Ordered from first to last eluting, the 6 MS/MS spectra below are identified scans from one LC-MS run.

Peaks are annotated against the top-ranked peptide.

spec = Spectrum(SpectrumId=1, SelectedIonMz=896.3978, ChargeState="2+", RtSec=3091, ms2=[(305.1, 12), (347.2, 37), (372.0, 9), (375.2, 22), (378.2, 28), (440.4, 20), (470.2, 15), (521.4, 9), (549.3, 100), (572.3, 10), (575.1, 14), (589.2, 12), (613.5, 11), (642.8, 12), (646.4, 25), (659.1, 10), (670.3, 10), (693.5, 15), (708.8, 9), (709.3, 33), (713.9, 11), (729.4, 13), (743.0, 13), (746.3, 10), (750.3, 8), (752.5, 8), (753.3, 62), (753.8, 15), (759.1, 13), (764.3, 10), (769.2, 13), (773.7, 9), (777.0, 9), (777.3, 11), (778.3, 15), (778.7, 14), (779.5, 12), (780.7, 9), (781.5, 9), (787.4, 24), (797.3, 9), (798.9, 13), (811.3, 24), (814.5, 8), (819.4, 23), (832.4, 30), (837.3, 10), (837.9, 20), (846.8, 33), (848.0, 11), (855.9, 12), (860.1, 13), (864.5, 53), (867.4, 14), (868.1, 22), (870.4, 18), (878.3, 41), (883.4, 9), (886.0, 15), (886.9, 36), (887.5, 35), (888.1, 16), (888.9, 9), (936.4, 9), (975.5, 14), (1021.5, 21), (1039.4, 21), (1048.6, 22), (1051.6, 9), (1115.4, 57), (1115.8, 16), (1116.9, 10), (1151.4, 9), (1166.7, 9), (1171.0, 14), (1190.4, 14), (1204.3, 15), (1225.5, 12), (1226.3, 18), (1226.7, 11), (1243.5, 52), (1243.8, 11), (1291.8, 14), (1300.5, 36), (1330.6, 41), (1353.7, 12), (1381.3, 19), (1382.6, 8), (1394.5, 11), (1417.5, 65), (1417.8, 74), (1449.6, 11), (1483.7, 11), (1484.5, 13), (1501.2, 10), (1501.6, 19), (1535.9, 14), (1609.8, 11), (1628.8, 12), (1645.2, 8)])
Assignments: y_4 at 378.2 | y_8 at 753.3 | y_11 +SM(ox)Q at 1115.4 | y_12 +Q at 1243.5 | y_13 +S at 1330.6 | y_14 +S at 1417.8 | y_14++ at 709.3 | y_16++ +GV at 787.4 | b_4 at 375.2 | b_8 at 764.3 | b_10 +M(ox)Q at 1039.4 | b_13 +GFG at 1300.5 | b_15 +NS at 1501.6 | b_8-H2O at 746.3 | b_15-H2O at 1483.7 | a_4 at 347.2 | a_9 at 883.4 | y_6 or b_6 at 549.3 | y_12-H2O or b_12-H2O at 1225.5 | precursor-H2O++ at 886.9
Potential peptides:
1. FAGVSSQSM(ox)QGFGNSGSK (secure, 99%)
Elemental formula: C74H114N22O28S; Protein's organism: Prymnesium parvum; Measured neutral mass: 1790.781 Da

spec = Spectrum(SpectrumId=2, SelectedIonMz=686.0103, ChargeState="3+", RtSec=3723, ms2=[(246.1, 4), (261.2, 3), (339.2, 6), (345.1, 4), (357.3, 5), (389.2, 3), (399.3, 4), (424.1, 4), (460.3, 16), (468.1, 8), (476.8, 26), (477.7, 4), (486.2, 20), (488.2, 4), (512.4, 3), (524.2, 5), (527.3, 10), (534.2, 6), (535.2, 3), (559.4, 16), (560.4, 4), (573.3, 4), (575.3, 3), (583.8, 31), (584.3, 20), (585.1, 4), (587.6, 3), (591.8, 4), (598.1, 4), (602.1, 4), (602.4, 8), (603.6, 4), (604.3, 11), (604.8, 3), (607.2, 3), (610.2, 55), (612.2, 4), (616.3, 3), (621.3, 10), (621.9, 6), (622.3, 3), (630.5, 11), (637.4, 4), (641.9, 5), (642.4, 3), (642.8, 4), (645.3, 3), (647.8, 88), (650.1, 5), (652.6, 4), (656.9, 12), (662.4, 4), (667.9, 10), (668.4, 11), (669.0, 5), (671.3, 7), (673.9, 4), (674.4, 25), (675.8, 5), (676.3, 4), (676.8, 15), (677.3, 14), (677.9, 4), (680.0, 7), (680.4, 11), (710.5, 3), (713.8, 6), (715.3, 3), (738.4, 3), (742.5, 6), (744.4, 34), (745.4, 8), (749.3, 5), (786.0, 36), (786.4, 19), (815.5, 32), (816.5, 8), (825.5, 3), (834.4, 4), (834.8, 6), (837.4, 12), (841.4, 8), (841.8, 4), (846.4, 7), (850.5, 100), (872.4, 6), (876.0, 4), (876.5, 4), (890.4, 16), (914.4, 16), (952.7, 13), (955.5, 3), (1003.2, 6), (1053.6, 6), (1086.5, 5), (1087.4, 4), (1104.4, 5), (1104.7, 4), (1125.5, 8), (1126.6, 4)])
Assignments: y_3 +TIR at 389.2 | y_4 +A at 460.3 | y_5 +V at 559.4 | y_6 +A at 630.5 | y_7 +N at 744.4 | y_8 +A at 815.5 | y_9 +H at 952.7 | y_9++ at 476.8 | y_10 +T at 1053.6 | y_10++ at 527.3 | y_11++ +L at 583.8 | y_14++ +DSD at 742.5 | y_15++ +S at 786.0 | y_16++ +E at 850.5 | y_17++ +K at 914.4 | y_17+++ at 610.2 | b_3 +DLK at 357.3 | b_4 +E at 486.2 | b_5 +S at 573.3 | b_8 +DSD at 890.4 | b_11++ +LTH at 621.3 | b_12++ +A at 656.9 | b_16++ at 834.4 | b_3-H2O at 339.2 | b_6-NH3 at 671.3 | b_8-H2O at 872.4 | b_10-H2O at 1086.5 | y_18+++ or b_12-H2O++ at 647.8 | precursor-H2O+++ at 680.4 | y_5 iso1 at 560.4 | y_7 iso1 at 745.4 | y_8 iso1 at 816.5 | b_10-H2O iso1 at 1087.4
Potential peptides:
1. DLKESDSDLTHANAVATIR (secure, 99%)
Elemental formula: C85H142N26O33; Protein's organism: Prymnesium parvum; Measured neutral mass: 2055.009 Da

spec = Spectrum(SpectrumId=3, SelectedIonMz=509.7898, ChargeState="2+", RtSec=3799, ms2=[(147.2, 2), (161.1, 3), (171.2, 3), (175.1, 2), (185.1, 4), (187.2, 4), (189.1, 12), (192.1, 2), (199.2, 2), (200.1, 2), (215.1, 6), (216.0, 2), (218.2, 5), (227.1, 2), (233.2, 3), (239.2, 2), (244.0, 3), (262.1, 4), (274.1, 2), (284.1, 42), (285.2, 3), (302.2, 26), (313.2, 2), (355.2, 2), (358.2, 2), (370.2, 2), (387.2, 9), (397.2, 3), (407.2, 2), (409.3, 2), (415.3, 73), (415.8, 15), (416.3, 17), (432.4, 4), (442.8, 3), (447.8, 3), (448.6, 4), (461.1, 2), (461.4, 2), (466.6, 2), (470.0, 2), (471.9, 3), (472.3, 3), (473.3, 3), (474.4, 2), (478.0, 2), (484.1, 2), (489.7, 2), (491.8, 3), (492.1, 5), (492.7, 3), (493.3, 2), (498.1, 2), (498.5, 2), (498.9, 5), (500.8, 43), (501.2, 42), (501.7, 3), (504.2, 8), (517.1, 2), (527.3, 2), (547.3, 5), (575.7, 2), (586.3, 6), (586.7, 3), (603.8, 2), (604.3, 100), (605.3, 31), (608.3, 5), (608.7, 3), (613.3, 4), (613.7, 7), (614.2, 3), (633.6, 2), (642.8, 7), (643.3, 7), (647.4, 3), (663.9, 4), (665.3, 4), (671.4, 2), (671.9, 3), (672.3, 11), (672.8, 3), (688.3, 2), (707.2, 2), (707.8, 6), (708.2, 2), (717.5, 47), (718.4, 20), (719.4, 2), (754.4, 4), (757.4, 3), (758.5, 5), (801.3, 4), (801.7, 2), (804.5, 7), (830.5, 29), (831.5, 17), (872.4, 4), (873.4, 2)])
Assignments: y_1 +K at 147.2 | y_2 +A at 218.2 | y_4 +TL at 432.4 | y_5 +D at 547.3 | y_6 +G at 604.3 | y_7 +L at 717.5 | y_8 +I at 830.5 | y_8++ at 415.8 | b_2 +ST at 189.1 | b_3 +I at 302.2 | b_4 +L at 415.3 | b_5 +G at 472.3 | b_7 +DT at 688.3 | b_9 +LA at 872.4 | b_3-H2O at 284.1 | b_4-H2O at 397.2 | a_2 at 161.1 | a_4 at 387.2 | precursor-H2O++ at 500.8 | y_6 iso1 at 605.3 | y_7 iso1 at 718.4 | y_8 iso1 at 831.5 | b_9 iso1 at 873.4
Potential peptides:
1. STILGDTLAK (secure, 99%)
Elemental formula: C44H79N11O16; Protein's organism: Prymnesium parvum; Measured neutral mass: 1017.565 Da

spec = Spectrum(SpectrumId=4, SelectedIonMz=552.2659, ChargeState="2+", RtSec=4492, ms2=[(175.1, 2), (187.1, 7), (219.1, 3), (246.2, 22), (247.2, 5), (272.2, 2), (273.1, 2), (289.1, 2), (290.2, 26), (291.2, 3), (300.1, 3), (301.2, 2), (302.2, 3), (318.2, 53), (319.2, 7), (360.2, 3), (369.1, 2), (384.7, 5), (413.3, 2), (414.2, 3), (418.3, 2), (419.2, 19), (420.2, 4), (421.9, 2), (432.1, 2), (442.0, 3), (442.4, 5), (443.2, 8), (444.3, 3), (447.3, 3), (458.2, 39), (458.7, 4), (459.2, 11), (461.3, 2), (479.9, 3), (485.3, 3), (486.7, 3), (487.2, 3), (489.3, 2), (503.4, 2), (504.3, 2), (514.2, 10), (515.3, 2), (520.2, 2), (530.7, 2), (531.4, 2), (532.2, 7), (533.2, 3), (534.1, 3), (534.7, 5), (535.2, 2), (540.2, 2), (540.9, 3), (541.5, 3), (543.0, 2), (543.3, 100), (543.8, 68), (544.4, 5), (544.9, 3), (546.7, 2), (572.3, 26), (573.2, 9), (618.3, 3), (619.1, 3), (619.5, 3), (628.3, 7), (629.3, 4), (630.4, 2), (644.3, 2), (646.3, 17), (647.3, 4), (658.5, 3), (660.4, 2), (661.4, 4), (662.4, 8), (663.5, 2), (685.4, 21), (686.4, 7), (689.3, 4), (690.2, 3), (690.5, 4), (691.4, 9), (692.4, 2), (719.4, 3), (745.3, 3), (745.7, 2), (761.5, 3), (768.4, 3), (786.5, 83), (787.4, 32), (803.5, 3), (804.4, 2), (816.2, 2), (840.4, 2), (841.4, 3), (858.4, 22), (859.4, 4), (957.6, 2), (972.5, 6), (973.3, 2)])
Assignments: y_1 +R at 175.1 | y_2 +A at 246.2 | y_4 +PD at 458.2 | y_5 +N at 572.3 | y_6 +L at 685.4 | y_7 +T at 786.5 | y_8 +W at 972.5 | b_2 +MW at 318.2 | b_3 +T at 419.2 | b_4 +L at 532.2 | b_5 +N at 646.3 | b_7 +PD at 858.4 | b_2-H2O at 300.1 | b_4-H2O at 514.2 | b_5-H2O at 628.3 | b_7-H2O at 840.4 | b_7-NH3 at 841.4 | a_2 at 290.2 | precursor-H2O++ at 543.3 | b_3 iso1 at 420.2 | b_4-H2O iso1 at 515.3 | b_4 iso1 at 533.2 | y_5 iso1 at 573.2 | b_5 iso1 at 647.3 | y_6 iso1 at 686.4 | y_7 iso1 at 787.4 | b_7 iso1 at 859.4
Potential peptides:
1. MWTLNPDAR (secure, 99%)
Elemental formula: C48H74N14O14S; Protein's organism: Prymnesium parvum; Measured neutral mass: 1102.517 Da

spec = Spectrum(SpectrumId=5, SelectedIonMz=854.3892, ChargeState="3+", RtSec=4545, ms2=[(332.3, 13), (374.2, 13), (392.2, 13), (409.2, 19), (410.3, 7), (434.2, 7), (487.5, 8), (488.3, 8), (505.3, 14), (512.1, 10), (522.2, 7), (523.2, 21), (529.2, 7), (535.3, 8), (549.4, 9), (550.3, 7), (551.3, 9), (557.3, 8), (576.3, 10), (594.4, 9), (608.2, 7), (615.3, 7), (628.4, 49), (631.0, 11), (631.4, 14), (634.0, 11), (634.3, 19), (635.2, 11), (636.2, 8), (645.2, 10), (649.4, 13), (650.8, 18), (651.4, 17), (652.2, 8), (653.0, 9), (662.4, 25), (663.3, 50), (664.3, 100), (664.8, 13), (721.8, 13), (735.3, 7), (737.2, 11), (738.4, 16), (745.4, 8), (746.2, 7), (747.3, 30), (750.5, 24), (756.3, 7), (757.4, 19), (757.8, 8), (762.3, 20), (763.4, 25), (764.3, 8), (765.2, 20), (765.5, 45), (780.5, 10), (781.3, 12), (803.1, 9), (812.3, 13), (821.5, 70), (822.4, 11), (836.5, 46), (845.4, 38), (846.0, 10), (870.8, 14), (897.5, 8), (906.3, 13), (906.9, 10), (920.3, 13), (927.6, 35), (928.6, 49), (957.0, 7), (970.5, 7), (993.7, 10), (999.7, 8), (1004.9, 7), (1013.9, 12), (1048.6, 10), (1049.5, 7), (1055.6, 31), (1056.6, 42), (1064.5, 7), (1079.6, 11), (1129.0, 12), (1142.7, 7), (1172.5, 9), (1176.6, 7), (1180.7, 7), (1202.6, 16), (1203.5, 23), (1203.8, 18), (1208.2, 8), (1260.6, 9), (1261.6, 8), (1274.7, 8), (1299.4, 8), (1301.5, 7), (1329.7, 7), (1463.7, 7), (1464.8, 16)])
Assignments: y_4 at 434.2 | y_5 +T at 535.3 | y_6 +N at 649.4 | y_7 +T at 750.5 | y_9 +VA at 920.3 | y_10 +Q at 1048.6 | b_10++ at 551.3 | b_12 +DI at 1329.7 | b_14++ +LA at 757.4 | b_16++ +QV at 870.8 | b_17++ +A at 906.3 | b_18++ +T at 957.0 | b_19++ +N at 1013.9 | b_20++ +T at 1064.5 | b_21++ +E at 1129.0 | b_22++ +S at 1172.5 | b_23++ +A at 1208.2 | b_17-H2O++ at 897.5 | b_20-H2O++ at 1055.6 | a_8 or b_15-H2O++ at 812.3 | y_8 or b_15++ at 821.5 | y_10 iso1 at 1049.5
Potential peptides:
1. GHAETSEQM(ox)NDILAQVATNTESAK (secure, 99%)
Elemental formula: C103H169N31O43S; Protein's organism: Prymnesium parvum; Measured neutral mass: 2560.146 Da

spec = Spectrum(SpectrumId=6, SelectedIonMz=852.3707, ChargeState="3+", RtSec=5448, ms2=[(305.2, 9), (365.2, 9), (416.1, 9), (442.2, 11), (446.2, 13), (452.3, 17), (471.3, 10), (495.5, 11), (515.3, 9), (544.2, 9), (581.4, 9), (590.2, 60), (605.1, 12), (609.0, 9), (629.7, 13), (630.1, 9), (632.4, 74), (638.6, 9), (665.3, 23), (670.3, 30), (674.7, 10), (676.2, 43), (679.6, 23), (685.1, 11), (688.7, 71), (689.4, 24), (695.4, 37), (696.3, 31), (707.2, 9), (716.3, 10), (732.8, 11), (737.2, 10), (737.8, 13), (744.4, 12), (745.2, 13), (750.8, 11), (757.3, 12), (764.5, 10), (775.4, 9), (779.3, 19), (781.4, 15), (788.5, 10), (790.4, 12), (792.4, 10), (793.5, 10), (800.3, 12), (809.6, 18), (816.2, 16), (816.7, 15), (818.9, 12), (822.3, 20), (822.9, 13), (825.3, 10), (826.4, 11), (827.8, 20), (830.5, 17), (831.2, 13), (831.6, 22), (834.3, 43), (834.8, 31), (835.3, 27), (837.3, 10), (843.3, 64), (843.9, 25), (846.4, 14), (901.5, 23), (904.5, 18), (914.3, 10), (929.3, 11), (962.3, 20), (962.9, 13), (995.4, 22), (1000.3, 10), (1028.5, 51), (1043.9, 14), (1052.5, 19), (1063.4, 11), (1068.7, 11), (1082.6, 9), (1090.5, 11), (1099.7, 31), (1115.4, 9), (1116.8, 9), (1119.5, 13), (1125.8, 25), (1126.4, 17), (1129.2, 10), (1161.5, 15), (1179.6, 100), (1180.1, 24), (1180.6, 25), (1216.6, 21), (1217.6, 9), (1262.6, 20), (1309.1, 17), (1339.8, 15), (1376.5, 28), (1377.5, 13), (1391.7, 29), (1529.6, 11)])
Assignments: y_3 +ASK at 305.2 | y_4 +F at 452.3 | y_6 +NV at 665.3 | y_9 +C(cam)GL at 995.4 | y_10 +S at 1082.6 | y_11 +P at 1179.6 | y_11++ at 590.2 | y_12++ +C(cam) at 670.3 | y_14++ +WE at 827.8 | y_17++ +PGD at 962.3 | b_6 at 632.4 | b_7++ +P at 365.2 | b_9 +GD at 901.5 | b_10++ +W at 544.2 | b_11 +E at 1216.6 | b_11++ at 609.0 | b_12 +C(cam) at 1376.5 | b_12++ at 688.7 | b_19++ at 1052.5 | b_21++ or y_11-H2O at 1161.5 | b_11 iso1 at 1217.6 | b_12 iso1 at 1377.5
Potential peptides:
1. GGDM(ox)VRPGDWEC(cam)PSC(cam)GLNVFASK (secure, 99%)
Elemental formula: C107H163N31O36S3; Protein's organism: Prymnesium parvum; Measured neutral mass: 2554.090 Da

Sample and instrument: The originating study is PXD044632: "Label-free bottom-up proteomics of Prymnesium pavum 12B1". The biological material was derived from Prymnesium parvum. Sample details: strain: 12B1; material: lyophilized cell pellet; extract: tryptic peptides (urea/SDS lysate). Protein digestion was performed with trypsin. Which instrument and fragmentation? Orbitrap Fusion and CID. MS2 resolution: low (0.5 m/z tolerance).